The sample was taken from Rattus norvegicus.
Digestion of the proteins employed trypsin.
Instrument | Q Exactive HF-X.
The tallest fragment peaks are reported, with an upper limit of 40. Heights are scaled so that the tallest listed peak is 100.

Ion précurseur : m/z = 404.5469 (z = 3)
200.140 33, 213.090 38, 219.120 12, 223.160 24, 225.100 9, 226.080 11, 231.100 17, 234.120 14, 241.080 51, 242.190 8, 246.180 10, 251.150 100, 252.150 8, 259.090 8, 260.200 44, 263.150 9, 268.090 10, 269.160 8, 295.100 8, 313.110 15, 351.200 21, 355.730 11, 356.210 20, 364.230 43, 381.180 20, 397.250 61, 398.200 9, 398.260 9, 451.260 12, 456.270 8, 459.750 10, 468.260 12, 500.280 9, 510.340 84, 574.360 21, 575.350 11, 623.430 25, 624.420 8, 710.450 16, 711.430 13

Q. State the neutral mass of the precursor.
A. 1210.619 Da, which is the difference m/z − 1.00728 multiplied by 3.

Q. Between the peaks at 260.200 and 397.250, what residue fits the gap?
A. The gap amounts to 137.050; the matching residue is histidine (H) at residue mass 137.059.

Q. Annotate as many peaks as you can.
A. 260.20 y2 +LK, 397.25 y3 +H, 510.34 y4 +L, 623.43 y5 +L, 710.45 y6 +S, 355.73 y6++, 259.09 b2 +EE, 468.26 y8-H2O++, 241.08 b2-H2O, 231.10 a2, 364.23 LLH internal

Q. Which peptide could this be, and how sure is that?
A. EEENSLLHLK - confident